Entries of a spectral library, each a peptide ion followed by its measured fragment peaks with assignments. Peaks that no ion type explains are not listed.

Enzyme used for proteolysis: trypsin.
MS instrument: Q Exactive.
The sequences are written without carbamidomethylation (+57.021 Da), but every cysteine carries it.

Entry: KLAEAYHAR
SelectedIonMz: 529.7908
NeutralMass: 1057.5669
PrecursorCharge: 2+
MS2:
m/z 84.081 I 759 "K-NH3 immonium"
m/z 86.097 I 75 "L/I immonium"
m/z 101.108 I 68 "a1"
m/z 110.071 I 65 "H immonium"
m/z 157.134 I 16 "internal LA-CO"
m/z 175.119 I 77 "y1"
m/z 185.129 I 15 "internal LA"
m/z 201.087 I 16 "internal AE"
m/z 224.176 I 42 "b2-H2O"
m/z 225.160 I 17 "b2-NH3"
m/z 242.187 I 16 "b2"
m/z 246.156 I 42 "y2"
m/z 272.124 I 14 "internal AEA"
m/z 285.229 I 10 "a3"
m/z 301.130 I 16 "internal YH"
m/z 366.189 I 43 "y3-NH3"
m/z 372.167 I 23 "internal AYH"
m/z 383.215 I 55 "y3"
m/z 546.278 I 97 "y4"
m/z 617.316 I 304 "y5"
m/z 729.335 I 22 "y6-NH3"
m/z 746.358 I 269 "y6"
m/z 800.372 I 74 "y7-NH3"
m/z 817.396 I 999 "y7"
m/z 930.480 I 515 "y8"
m/z 1058.576 I 188 "prec"
//
Confidence: secure, 99%

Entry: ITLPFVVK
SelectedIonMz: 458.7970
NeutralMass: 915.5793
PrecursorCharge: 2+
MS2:
m/z 72.082 I 72 "V immonium"
m/z 74.061 I 10 "T immonium"
m/z 84.081 I 50 "K-NH3 immonium"
m/z 86.097 I 999 "L/I immonium"
m/z 120.081 I 144 "F immonium"
m/z 129.102 I 61 "y1-H2O"
m/z 130.087 I 13 "y1-NH3"
m/z 147.113 I 67 "y1"
m/z 183.149 I 19 "internal LP-CO"
m/z 187.144 I 181 "a2"
m/z 197.129 I 111 "b2-H2O"
m/z 211.144 I 17 "internal LP"
m/z 215.139 I 86 "b2"
m/z 217.134 I 34 "internal PF-CO"
m/z 245.129 I 175 "internal PF"
m/z 246.182 I 49 "y2"
m/z 295.188 I 15 "y5++"
m/z 344.197 I 284 "internal PFV"
m/z 345.249 I 56 "y3"
m/z 358.213 I 59 "internal LPF"
m/z 443.266 I 72 "internal PFVV"
m/z 492.319 I 47 "y4"
m/z 589.371 I 393 "y5"
m/z 702.457 I 113 "y6"
m/z 803.505 I 91 "y7"
//
Confidence: secure, 99%

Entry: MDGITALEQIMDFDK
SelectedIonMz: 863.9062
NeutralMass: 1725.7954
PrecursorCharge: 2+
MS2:
m/z 120.081 I 16 "F immonium"
m/z 129.102 I 40 "y1-H2O"
m/z 130.086 I 28 "y1-NH3"
m/z 145.097 I 33 "internal TA-CO"
m/z 147.113 I 65 "y1"
m/z 173.092 I 37 "internal TA"
m/z 185.129 I 16 "internal AL"
m/z 197.128 I 20 "internal IT-H2O"
m/z 215.139 I 43 "internal IT"
m/z 219.080 I 70 "a2"
m/z 235.107 I 16 "internal DF-CO"
m/z 240.098 I 32 "internal EQ-H2O"
m/z 242.150 I 19 "internal QI"
m/z 243.134 I 51 "internal LE"
m/z 245.132 I 17 "internal IM"
m/z 247.075 I 409 "b2"
m/z 254.150 I 37 "internal GIT-H2O"
m/z 258.109 I 89 "internal EQ"
m/z 262.140 I 131 "y2"
m/z 263.103 I 17 "internal DF"
m/z 272.161 I 67 "internal GIT"
m/z 286.140 I 40 "internal DGI"
m/z 286.177 I 67 "internal ITA"
m/z 304.096 I 953 "b3"
m/z 314.171 I 20 "internal ALE"
m/z 343.198 I 20 "internal GITA"
m/z 360.160 I 58 "internal IMD"
m/z 378.130 I 31 "internal DFD"
m/z 387.187 I 66 "internal DGIT"
m/z 389.185 I 283 "a4"
m/z 394.142 I 16 "internal MDF"
m/z 409.209 I 297 "y3"
m/z 415.221 I 16 "internal TALE"
m/z 417.182 I 41 "b4"
m/z 442.231 I 67 "internal ALEQ"
m/z 484.279 I 20 "internal LEQI"
m/z 488.216 I 29 "internal QIMD"
m/z 500.219 I 34 "b5-H2O"
m/z 506.225 I 16 "y4-H2O"
m/z 509.170 I 46 "internal MDFD"
m/z 524.236 I 389 "y4"
m/z 561.272 I 17 "a6"
m/z 571.254 I 47 "b6-H2O"
m/z 589.264 I 40 "b6"
m/z 655.276 I 597 "y5"
m/z 768.359 I 351 "y6"
m/z 878.407 I 67 "y7-H2O"
m/z 879.396 I 161 "y7-NH3"
m/z 896.419 I 191 "y7"
m/z 1007.452 I 108 "y8-H2O"
m/z 1025.462 I 506 "y8"
m/z 1138.544 I 524 "y9"
m/z 1209.580 I 576 "y10"
m/z 1310.630 I 999 "y11"
m/z 1595.755 I 59 "y14"
//
Confidence: secure, 99%

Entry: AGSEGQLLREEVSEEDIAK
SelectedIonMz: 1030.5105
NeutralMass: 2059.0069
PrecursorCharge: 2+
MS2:
m/z 147.112 I 39 "y1"
m/z 217.082 I 21 "internal SE"
m/z 218.150 I 88 "y2"
m/z 331.234 I 49 "y3"
m/z 446.262 I 14 "y4"
m/z 461.152 I 28 "internal SEED"
m/z 575.306 I 22 "y5"
m/z 585.792 I 13 "b11++"
m/z 791.381 I 30 "y7"
m/z 890.447 I 13 "y8"
m/z 912.489 I 24 "b9"
m/z 1041.533 I 24 "b10"
m/z 1170.573 I 95 "b11"
m/z 1269.643 I 146 "b12"
m/z 1356.671 I 51 "b13"
m/z 1485.713 I 52 "b14"
m/z 1614.755 I 31 "b15"
m/z 1711.762 I 18 "b16-H2O"
m/z 1729.788 I 614 "b16"
m/z 1913.901 I 62 "b18"
m/z 2060.015 I 999 "prec"
//
Confidence: secure, 99%

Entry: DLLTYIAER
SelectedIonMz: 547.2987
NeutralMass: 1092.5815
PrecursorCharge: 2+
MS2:
m/z 86.097 I 590 "L/I immonium"
m/z 88.040 I 14 "a1"
m/z 136.076 I 59 "Y immonium"
m/z 158.093 I 21 "y1-NH3"
m/z 175.119 I 179 "y1"
m/z 187.144 I 46 "internal LT-CO"
m/z 197.129 I 18 "internal LT-H2O"
m/z 201.087 I 27 "internal AE"
m/z 201.124 I 791 "a2"
m/z 215.139 I 50 "internal LT"
m/z 229.118 I 440 "b2"
m/z 237.124 I 43 "internal TY-CO"
m/z 247.108 I 10 "internal TY-H2O"
m/z 249.160 I 31 "internal YI-CO"
m/z 265.118 I 49 "internal TY"
m/z 277.155 I 17 "internal YI"
m/z 287.135 I 25 "y2-NH3"
m/z 304.161 I 38 "y2"
m/z 342.203 I 46 "b3"
m/z 358.172 I 64 "y3-NH3"
m/z 360.192 I 34 "internal LTY-H2O"
m/z 375.199 I 153 "y3"
m/z 378.203 I 41 "internal LTY"
m/z 425.238 I 33 "b4-H2O"
m/z 443.250 I 12 "b4"
m/z 449.238 I 11 "internal TYIA"
m/z 471.257 I 26 "y4-NH3"
m/z 488.283 I 269 "y4"
m/z 634.319 I 13 "y5-NH3"
m/z 651.346 I 578 "y5"
m/z 734.384 I 42 "y6-H2O"
m/z 752.394 I 999 "y6"
m/z 847.468 I 109 "y7-H2O"
m/z 865.478 I 482 "y7"
//
Confidence: secure, 99%

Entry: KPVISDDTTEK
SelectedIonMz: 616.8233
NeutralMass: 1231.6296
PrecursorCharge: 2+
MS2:
m/z 86.097 I 302 "L/I immonium"
m/z 101.108 I 34 "a1"
m/z 102.056 I 282 "E immonium"
m/z 129.103 I 696 "y1-H2O"
m/z 130.087 I 195 "y1-NH3"
m/z 147.113 I 247 "y1"
m/z 209.128 I 33 "b2-NH3"
m/z 226.155 I 63 "b2"
m/z 258.146 I 231 "y2-H2O"
m/z 276.156 I 171 "y2"
m/z 307.213 I 121 "b3-H2O"
m/z 325.224 I 32 "b3"
m/z 377.202 I 66 "y3"
m/z 438.308 I 81 "b4"
m/z 478.252 I 197 "y4"
m/z 552.774 I 80 "y10++"
m/z 593.280 I 108 "y5"
m/z 708.302 I 83 "y6"
m/z 795.338 I 665 "y7"
m/z 908.421 I 999 "y8"
m/z 1007.484 I 493 "y9"
m/z 1104.542 I 871 "y10"
m/z 1232.639 I 435 "prec"
//
Confidence: secure, 99%